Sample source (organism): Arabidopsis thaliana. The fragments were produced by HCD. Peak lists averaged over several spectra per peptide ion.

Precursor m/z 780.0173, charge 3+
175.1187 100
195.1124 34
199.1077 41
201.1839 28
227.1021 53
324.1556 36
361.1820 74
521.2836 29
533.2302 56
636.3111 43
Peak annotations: y1 = 175.1187, y3 = 361.1820, y5 = 533.2302, int EP = 227.1021, b3 = 636.3111, int EP-CO = 199.1077, int EPP = 324.1556, int PP = 195.1124, b2 = 521.2836
Candidate: (itraq8)-TDDAGGEPPEFGAAADGDADR
Certainty: very likely
Lower-ranked matches: nothing close
Explained intensity: 94% | Backbone bonds with an ion: 5 of 20 | Protein: Probable phosphoglucomutase, cytoplasmic 2 (At1g70730, Q9SGC1) | Taxon: Arabidopsis thaliana